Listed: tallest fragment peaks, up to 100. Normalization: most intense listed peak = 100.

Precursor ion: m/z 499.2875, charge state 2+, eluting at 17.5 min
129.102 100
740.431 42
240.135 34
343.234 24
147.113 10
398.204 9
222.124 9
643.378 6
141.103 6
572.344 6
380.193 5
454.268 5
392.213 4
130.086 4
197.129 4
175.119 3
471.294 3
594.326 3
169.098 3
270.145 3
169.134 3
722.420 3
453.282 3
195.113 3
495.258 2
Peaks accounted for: y1 +K = 147.113, y3 +PV = 343.234, y4 +Q = 471.294, y5 +T = 572.344, y6 +A = 643.378, y7 +P = 740.431, y1-H2O = 129.102, y1-NH3 = 130.086, y4-H2O = 453.282, y4-NH3 = 454.268, y7-H2O = 722.420, b2-H2O = 240.135, internal PA-CO = 141.103, internal PA = 169.098, internal PV-CO = 169.134, internal PV = 197.129, internal PAT = 270.145, internal PATQ = 398.204, internal PATQP = 495.258, internal PATQPV = 594.326
Suggested sequence: EKPATQPVK
Confidence: 0.99
Competing matches: none
Calculated mass: 996.5604 Da
Error: +0.1 ppm
Explained intensity: 92%
Cleavages seen: 6 of 8
Measured neutral mass: 996.560 Da
Residues whose order the peaks leave open: E1-K2, P7-V8

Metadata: Species of origin: Homo sapiens. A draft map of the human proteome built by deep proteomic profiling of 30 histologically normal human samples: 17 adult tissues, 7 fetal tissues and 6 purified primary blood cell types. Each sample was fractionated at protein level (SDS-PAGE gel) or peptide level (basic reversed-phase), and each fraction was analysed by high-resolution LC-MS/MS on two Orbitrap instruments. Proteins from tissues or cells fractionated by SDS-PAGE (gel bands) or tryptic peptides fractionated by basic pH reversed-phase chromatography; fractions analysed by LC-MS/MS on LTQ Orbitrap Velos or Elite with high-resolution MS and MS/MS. Conditions of this sample: clinical group: histologically normal; time: adult; material: heart; extract: basic reversed-phase peptide fractionation; method: basic reversed-phase fractionation, LTQ Orbitrap Elite; fraction: 09. The protein sample was treated with trypsin for digestion. Ion dissociation was performed by HCD.